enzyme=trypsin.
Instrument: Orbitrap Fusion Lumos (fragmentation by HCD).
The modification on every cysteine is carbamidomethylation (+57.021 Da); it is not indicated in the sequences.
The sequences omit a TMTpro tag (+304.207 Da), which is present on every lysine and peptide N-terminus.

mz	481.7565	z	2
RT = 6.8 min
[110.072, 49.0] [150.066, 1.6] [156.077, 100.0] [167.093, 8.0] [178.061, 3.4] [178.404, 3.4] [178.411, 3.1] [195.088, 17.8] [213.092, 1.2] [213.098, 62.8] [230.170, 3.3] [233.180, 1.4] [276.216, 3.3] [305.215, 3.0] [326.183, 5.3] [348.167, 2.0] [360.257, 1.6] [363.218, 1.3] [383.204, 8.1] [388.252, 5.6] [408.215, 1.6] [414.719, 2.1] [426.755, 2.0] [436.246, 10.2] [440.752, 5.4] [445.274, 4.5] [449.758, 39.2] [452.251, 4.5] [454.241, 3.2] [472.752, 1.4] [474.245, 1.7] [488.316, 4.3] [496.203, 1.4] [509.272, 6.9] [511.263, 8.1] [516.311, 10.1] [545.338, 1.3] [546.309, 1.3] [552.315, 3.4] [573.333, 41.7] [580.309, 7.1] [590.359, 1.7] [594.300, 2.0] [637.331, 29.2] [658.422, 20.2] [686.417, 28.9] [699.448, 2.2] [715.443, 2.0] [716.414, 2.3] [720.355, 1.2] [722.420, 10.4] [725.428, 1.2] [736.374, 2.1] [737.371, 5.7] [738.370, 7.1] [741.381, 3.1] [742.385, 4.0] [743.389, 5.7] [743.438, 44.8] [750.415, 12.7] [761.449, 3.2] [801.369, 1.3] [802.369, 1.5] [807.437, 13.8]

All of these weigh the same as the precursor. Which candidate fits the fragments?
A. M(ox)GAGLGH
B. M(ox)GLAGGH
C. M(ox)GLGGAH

M(ox)GAGLGH, labeled A.

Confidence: 0.99
Ion assignments: 110.072 imm H; 156.077 y1; 195.088 y2-H2O; 213.098 y2; 305.215 whole tag; 326.183 y3; 383.204 y4; 445.274 b2-CH4SO; 449.758 p-CH4SO++; 452.251 b1; 454.241 y5; 472.752 p-H2O++; 509.272 b2; 511.263 y6; 516.311 b3-CH4SO; 552.315 a3; 573.333 b4-CH4SO; 580.309 b3; 637.331 b4; 686.417 b5-CH4SO; 722.420 a5; 743.438 b6-CH4SO; 750.415 b5; 807.437 b6